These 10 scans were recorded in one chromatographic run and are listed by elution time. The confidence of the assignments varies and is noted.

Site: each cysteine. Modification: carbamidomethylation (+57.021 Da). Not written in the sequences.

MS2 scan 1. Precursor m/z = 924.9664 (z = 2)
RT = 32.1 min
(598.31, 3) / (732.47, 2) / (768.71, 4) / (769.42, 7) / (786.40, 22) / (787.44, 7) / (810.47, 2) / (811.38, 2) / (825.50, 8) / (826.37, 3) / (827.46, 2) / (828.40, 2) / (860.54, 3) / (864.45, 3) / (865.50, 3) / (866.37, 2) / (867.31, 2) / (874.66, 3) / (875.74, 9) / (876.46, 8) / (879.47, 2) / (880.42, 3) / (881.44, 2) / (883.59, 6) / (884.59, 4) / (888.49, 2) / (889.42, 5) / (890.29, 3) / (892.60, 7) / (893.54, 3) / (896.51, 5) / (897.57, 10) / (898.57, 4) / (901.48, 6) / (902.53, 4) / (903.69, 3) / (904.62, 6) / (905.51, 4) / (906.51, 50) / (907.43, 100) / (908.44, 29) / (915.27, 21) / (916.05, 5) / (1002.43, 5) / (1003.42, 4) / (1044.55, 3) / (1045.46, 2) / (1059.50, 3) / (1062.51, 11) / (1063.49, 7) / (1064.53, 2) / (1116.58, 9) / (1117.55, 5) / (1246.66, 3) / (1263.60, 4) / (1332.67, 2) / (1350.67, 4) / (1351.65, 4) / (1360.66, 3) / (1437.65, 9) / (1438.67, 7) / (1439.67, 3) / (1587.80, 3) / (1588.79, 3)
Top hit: VVLVSSM(+15.99)GGTDPSNNLNK at M+1
How sure: high, 99%
Fragment ions:
ion	m/z
b7+	732.47
y7-NH3+	769.42
y7+	786.40
y7+ 13C	787.44
y16++	825.50
b9-H2O+	828.40
y8+	901.48
y8+ 13C	902.53
p-H2O++	915.27
y9+	1002.43
b11-H2O+	1044.55
b11-H2O+ 13C	1045.46
y10+	1059.50
b11+	1062.51
b11+ 13C	1063.49
y11+	1116.58
y11+ 13C	1117.55
b13+	1246.66
y12+	1263.60
y13+	1350.67
y13+ 13C	1351.65
b14+	1360.66
y14+	1437.65
y14+ 13C	1438.67
b16+	1587.80
b16+ 13C	1588.79

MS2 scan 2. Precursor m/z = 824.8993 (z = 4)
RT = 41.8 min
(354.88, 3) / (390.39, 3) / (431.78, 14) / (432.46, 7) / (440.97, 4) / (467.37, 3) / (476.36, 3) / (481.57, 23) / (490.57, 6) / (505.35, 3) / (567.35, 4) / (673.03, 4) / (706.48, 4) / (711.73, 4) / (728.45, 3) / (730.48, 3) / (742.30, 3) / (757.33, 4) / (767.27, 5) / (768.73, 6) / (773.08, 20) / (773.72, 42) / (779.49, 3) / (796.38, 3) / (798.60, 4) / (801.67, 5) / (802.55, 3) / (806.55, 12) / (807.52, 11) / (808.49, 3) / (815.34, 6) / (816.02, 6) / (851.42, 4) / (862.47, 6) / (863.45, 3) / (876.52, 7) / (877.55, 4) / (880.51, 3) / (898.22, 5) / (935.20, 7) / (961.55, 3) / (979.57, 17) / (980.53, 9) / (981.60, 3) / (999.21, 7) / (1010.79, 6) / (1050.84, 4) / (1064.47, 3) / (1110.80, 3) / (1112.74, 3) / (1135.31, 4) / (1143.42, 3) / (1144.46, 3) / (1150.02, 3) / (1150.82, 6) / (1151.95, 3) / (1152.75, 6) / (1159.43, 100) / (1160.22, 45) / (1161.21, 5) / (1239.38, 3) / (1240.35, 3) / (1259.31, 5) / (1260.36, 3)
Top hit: HGHVNYATVPSICYTHPEVASVGLTEEEAK at M+1
How sure: high, 99%
Fragment ions:
ion	m/z
b8-H2O++	431.78
y4+	476.36
y21+++	773.08
b7+	779.49
y15++	798.60
y22+++	806.55
y8+	876.52
y8+ 13C	877.55
b8+	880.51
b9+	979.57
b9+ 13C	980.53
y21++	1159.43
y23++	1259.31

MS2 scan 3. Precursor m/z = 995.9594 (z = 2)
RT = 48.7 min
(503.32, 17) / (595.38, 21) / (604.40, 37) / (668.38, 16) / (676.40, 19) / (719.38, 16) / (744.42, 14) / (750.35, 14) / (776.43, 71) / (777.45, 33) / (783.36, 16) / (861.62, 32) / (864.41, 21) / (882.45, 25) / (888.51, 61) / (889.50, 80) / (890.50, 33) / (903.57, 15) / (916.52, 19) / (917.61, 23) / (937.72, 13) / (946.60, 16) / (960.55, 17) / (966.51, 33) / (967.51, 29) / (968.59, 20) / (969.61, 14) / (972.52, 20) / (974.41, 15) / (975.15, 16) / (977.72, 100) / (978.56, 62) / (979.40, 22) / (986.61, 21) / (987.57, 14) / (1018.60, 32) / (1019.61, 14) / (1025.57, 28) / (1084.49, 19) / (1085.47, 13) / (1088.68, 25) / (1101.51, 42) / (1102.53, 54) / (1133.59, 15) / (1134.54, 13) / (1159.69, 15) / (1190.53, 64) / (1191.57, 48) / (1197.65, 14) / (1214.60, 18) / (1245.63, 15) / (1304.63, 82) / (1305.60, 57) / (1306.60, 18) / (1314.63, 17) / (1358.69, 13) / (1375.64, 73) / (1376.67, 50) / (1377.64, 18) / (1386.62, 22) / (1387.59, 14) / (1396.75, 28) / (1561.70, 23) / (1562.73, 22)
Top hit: VGQGSWANGDELGDTWAAR at M+1
How sure: high, 99%
Fragment ions:
ion	m/z
y4+	503.32
y5+	604.40
b7-H2O+	668.38
y6+	719.38
y7+	776.43
y7+ 13C	777.45
b8-NH3+	783.36
y8+	889.50
y8+ 13C	890.50
y17++	917.61
b10+	972.52
p-H2O++	986.61
y9+	1018.60
y9+ 13C	1019.61
b11-NH3+	1084.49
b11-NH3+ 13C	1085.47
b11+	1101.51
y10+	1133.59
y10+ 13C	1134.54
y11+	1190.53
y11+ 13C	1191.57
b12-NH3+	1197.65
b12+	1214.60
y12+	1304.63
y12+ 13C	1305.60
y13+	1375.64
y13+ 13C	1376.67
b14+	1386.62
b14+ 13C	1387.59
y14+	1561.70
y14+ 13C	1562.73

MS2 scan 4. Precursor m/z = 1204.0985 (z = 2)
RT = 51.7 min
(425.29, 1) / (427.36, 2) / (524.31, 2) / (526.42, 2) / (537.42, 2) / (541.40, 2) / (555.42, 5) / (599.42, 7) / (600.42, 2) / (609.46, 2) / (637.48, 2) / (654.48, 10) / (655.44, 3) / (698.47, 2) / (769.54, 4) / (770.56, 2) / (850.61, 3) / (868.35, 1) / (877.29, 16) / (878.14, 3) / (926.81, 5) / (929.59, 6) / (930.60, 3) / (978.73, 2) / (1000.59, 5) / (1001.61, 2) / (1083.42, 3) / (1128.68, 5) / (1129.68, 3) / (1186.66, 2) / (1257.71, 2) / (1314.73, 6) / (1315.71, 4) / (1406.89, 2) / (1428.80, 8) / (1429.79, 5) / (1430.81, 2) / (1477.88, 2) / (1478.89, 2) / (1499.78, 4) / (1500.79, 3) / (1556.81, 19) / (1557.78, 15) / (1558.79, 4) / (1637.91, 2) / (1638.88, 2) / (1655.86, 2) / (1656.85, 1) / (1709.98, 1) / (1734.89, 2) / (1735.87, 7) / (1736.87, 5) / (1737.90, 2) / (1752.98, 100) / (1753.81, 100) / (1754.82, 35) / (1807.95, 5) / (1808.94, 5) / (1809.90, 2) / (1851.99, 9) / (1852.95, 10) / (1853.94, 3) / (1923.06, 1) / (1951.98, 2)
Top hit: IQVDVVPVGANGEQACAVNYFR at M+1
How sure: low, 50%
Other candidates: IQVDVVPVGAN(+0.98)GEQACAVNYFR - low, 45%
Either deamidation, or the instrument picked a heavier isotope.
Fragment ions (best match):
ion	m/z
b5-H2O+	537.42
b5+	555.42
y4+	599.42
y4+ 13C	600.42
b6-NH3+	637.48
b6+	654.48
b6+ 13C	655.44
y5+	698.47
y6+	769.54
y6+ 13C	770.56
b8+	850.61
y16++	877.29
y17++	926.81
y7+	929.59
y7+ 13C	930.60
y8+	1000.59
y8+ 13C	1001.61
y20++	1083.42
y9+	1128.68
y9+ 13C	1129.68
y10+	1257.71
y11+	1314.73
y11+ 13C	1315.71
b14+	1406.89
y12+	1428.80
y12+ 13C	1429.79
b15+	1477.88
y13+	1499.78
y13+ 13C	1500.79
y14+	1556.81
y14+ 13C	1557.78
y16-H2O+	1734.89
y16-NH3+	1735.87
y16-NH3+ 13C	1736.87
y16+	1752.98
y16+ 13C	1753.81
b18+	1807.95
b18+ 13C	1808.94
y17+	1851.99
y17+ 13C	1852.95

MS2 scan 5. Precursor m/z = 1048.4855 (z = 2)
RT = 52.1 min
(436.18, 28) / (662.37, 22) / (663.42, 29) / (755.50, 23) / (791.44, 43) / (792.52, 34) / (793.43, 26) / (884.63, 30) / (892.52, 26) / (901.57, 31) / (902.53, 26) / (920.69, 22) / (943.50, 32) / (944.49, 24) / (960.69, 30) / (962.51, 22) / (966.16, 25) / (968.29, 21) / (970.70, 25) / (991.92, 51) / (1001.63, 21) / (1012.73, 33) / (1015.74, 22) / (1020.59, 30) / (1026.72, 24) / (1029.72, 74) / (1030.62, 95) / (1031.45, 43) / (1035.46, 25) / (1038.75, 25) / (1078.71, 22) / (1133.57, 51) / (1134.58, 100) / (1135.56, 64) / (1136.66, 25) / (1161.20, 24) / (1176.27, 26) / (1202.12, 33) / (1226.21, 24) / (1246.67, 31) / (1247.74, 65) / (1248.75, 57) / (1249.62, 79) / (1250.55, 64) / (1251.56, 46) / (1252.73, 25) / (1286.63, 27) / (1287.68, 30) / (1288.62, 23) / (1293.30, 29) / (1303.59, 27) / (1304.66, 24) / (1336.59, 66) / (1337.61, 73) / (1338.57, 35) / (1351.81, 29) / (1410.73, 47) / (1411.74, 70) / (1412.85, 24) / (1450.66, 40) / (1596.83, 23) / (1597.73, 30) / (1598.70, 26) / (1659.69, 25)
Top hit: YYGGNEYIDQ(+0.98)VELLCEK at M+2
How sure: low, 45%
Other candidates: YYGGNEYIDQVELLCEK at M+3 - very low, 15%; PPM(+15.99)RHGTGSFTSYSSGSAPR - very low, 10%; YYGGN(+0.98)EYIDQVELLCEK at M+2 - very low, 5%; none of these - very low, 25%
Fragment ions (best match):
ion	m/z
y3+	436.18
y5+	662.37
y6+	791.44
y15++	884.63
b8+	960.69
y16++	966.16
y8-H2O+	1001.63
p-H2O++	1038.75
y9+	1134.58
y9+ 13C	1135.56
y10+	1247.74
y10+ 13C	1248.75
b11-NH3+	1286.63
b11+	1303.59
b11+ 13C	1304.66
y11+	1410.73

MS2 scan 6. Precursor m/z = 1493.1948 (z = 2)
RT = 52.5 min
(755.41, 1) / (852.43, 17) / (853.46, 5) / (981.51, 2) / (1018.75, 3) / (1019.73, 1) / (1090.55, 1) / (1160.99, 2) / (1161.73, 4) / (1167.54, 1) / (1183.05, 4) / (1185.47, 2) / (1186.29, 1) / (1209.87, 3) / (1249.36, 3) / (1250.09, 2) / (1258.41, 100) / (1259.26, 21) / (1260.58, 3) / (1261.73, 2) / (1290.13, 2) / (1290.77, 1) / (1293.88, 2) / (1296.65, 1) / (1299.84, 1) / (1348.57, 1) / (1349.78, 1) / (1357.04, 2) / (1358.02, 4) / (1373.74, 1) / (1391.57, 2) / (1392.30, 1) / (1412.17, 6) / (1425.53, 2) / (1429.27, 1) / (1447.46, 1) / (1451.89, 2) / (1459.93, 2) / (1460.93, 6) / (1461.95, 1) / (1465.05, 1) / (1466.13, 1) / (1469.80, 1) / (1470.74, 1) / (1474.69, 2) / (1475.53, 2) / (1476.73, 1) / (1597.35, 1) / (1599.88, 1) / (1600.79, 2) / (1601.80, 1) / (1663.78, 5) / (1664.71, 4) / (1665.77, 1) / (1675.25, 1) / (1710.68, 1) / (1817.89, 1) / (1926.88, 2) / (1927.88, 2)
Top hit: LGDLAPPPPLSGGEEEEEWEPPPDGDVR at M+1
How sure: fairly high, 90%
Fragment ions:
ion	m/z
y8+	852.43
y8+ 13C	853.46
y22++	1209.87
y23-H2O++	1249.36
y23++	1258.41

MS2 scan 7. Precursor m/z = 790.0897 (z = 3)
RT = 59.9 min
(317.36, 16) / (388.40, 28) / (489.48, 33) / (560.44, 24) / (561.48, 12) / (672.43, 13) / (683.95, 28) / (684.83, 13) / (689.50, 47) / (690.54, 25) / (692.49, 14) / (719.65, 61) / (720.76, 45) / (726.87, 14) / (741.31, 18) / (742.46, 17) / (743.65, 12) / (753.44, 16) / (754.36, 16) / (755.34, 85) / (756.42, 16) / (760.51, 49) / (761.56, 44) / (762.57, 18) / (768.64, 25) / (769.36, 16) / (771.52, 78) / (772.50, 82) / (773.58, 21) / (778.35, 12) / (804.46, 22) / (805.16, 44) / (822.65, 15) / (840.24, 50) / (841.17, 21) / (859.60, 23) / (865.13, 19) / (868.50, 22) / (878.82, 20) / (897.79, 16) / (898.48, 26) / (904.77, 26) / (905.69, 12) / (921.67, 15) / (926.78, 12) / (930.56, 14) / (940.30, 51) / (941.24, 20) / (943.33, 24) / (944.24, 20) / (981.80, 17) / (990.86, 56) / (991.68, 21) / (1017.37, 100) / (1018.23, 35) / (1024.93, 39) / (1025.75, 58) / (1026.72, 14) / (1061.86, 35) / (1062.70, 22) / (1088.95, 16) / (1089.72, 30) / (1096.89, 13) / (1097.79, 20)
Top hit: LELAAEQLGGLAEAAAVAEATAAAR at M+1
How sure: fairly high, 90%
Fragment ions:
ion	m/z
y3+	317.36
y4+	388.40
y5+	489.48
y6+	560.44
y7-NH3+	672.43
b14++	683.95
y7+	689.50
y7+ 13C	690.54
b15++	719.65
b16++ or b7+	755.34
y8+	760.51
b17++	804.46
b18++	840.24
y9+	859.60
b8+	868.50
b19++	904.77
y10+	930.56
b20++	940.30
b21-H2O++	981.80
b21++	990.86
b22-H2O++	1017.37
b23++	1061.86

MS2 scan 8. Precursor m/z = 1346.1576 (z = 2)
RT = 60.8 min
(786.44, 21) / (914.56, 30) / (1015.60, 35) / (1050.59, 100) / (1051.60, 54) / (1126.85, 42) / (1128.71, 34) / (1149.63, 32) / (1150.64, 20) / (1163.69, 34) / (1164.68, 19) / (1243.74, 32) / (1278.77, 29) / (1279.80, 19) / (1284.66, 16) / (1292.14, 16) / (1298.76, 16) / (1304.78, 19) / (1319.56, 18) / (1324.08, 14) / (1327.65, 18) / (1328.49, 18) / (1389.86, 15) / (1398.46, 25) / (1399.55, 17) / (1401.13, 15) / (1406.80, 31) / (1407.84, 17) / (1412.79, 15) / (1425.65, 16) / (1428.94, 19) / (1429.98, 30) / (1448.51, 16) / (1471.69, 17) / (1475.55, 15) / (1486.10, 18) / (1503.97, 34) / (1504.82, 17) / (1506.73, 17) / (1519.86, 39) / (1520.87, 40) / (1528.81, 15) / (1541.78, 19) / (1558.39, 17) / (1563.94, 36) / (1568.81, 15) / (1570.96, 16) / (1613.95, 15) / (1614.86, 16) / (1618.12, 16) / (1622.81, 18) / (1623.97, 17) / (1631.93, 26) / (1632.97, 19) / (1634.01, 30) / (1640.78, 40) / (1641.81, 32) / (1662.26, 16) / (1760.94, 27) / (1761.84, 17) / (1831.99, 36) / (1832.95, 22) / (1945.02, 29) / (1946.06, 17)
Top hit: EAEGAVDEAADILQEVPVETFGAMAK at M+1
How sure: low, 60%
Other candidates: none of these - low, 40%
Fragment ions:
ion	m/z
y10+	1050.59
y10+ 13C	1051.60
y11+	1149.63
y11+ 13C	1150.64
y12+	1278.77
y12+ 13C	1279.80
b13+	1284.66
y13+	1406.80
y13+ 13C	1407.84
b14+	1412.79
y14+	1519.86
y14+ 13C	1520.87
b15+	1541.78
b16-H2O+	1622.81
b16-H2O+ 13C	1623.97
y15+	1632.97
b16+	1640.78
b16+ 13C	1641.81

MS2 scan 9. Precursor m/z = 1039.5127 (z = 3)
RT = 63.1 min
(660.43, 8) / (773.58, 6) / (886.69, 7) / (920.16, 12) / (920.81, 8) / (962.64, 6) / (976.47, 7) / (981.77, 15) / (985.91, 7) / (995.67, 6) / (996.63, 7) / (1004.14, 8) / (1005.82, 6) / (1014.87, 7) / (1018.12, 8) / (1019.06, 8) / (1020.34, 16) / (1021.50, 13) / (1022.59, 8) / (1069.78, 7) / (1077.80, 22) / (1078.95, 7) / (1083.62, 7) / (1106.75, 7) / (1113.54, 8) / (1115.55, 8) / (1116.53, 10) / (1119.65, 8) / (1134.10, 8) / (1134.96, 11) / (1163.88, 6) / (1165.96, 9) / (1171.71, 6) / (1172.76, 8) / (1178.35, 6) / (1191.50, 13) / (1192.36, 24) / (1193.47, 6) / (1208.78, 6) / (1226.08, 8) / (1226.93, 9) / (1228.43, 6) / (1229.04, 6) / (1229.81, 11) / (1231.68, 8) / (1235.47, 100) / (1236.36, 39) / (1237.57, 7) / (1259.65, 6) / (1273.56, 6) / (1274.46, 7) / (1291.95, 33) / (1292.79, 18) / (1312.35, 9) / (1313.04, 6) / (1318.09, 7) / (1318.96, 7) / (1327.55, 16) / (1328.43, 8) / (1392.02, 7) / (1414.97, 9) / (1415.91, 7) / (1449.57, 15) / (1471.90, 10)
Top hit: AFDEAISDLDSLGEDSYKDSALIMQLLR at M+1
How sure: high, 99%
Fragment ions:
ion	m/z
y5+	660.43
y6+	773.58
y7+	886.69
y16++	920.16
b9+	962.64
y17++	976.47
y18++	1020.34
y19++	1077.80
b21++	1115.55
y20++	1134.10
y21++	1191.50
y22-H2O++	1226.08
y22++	1235.47
b12-H2O+	1259.65
y23++	1291.95
y24++	1327.55
b26++	1414.97
y26++	1449.57

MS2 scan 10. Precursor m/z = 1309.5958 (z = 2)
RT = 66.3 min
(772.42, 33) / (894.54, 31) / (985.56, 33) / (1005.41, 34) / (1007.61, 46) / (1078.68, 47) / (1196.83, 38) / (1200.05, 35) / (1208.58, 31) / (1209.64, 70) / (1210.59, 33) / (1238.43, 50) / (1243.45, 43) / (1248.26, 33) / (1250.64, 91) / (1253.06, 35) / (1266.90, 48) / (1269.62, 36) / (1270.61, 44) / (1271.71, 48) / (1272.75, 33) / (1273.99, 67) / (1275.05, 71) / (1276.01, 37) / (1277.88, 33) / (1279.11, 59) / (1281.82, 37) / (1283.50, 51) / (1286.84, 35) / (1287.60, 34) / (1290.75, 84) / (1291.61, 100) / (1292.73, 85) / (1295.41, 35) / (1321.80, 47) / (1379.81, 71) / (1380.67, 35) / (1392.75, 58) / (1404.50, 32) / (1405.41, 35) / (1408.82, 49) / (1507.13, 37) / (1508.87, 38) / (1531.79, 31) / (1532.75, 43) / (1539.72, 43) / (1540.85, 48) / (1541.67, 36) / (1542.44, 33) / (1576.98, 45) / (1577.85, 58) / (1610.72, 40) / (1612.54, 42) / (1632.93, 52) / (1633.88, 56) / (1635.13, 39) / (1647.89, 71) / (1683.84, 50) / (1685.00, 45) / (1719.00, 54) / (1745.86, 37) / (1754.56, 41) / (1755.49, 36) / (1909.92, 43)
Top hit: NQGGCGSCWAFAATAALESNYLIR at M+1
How sure: low, 40%
Other candidates: N(+0.98)QGGCGSCWAFAATAALESNYLIR - very low, 25%; NQ(+0.98)GGCGSCWAFAATAALESNYLIR - very low, 20%
Either deamidation, or the instrument picked a heavier isotope.
Fragment ions (best match):
ion	m/z
y7+	894.54
y8+	1007.61
y9+	1078.68
y11+	1250.64
y12+	1321.80
y13+	1392.75
b15+ or y14+	1539.72
b16+ or y15+	1610.72

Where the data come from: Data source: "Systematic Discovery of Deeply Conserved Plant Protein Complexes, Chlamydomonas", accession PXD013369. Sample from Chlamydomonas reinhardtii. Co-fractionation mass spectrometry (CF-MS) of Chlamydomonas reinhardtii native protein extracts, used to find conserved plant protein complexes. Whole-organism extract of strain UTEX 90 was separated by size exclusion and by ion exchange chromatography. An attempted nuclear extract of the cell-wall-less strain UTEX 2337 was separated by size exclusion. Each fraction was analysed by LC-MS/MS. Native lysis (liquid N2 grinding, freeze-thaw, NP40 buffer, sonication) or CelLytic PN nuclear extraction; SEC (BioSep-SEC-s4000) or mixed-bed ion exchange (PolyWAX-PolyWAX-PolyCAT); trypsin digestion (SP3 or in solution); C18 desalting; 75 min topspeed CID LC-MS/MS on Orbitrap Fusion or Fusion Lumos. Experimental condition: run type: fraction series; material: whole cells; fraction: 50. Proteolysis: trypsin. Fragmentation by CID. Expect fragment mass errors of up to 0.5 m/z.